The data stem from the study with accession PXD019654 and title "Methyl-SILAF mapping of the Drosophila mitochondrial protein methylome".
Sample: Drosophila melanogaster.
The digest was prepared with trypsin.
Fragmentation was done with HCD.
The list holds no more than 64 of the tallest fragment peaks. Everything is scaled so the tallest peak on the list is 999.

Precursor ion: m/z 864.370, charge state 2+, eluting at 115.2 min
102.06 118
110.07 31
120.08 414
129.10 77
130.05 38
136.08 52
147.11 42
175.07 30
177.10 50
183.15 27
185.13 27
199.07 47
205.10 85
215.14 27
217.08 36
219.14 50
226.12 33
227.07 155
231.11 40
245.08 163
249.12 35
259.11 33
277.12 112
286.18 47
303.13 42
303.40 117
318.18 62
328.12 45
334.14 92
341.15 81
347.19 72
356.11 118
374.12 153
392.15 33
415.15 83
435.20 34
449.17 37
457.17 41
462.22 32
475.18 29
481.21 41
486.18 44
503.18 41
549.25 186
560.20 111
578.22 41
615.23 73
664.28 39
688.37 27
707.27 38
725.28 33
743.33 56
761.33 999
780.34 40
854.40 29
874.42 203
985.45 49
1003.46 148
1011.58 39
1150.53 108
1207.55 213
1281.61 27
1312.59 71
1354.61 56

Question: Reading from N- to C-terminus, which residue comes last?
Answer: Lysine (K)

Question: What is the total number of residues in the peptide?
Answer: The peptide has 15 residues.

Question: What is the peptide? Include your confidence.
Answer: EDEFGFEIPDSDAEK
Estimated confidence: near certain, 99%
Not ruled out: -

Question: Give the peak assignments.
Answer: 147.11 = y1, 347.19 = y3, 462.22 = y4, 549.25 = y5, 664.28 = y6, 761.33 = y7, 874.42 = y8, 1003.46 = y9, 1150.53 = y10, 1207.55 = y11, 1354.61 = y12, 245.08 = b2, 374.12 = b3, 578.22 = b5, 725.28 = b6, 129.10 = y1-H2O, 743.33 = y7-H2O, 985.45 = y9-H2O, 227.07 = b2-H2O, 356.11 = b3-H2O, 503.18 = b4-H2O, 560.20 = b5-H2O, 707.27 = b6-H2O, 102.06 = a1, 217.08 = a2, 177.10 = int FG-CO, 205.10 = int FG, 249.12 = int EF-CO, 259.11 = int EF-H2O, 277.12 = int EF, 334.14 = int EFG, 392.15 = int DEF, 415.15 = int PDSD, 449.17 = int DEFG, 481.21 = int EFGF, 486.18 = int PDSDA, 615.23 = int PDSDAE, 120.08 = imm(F)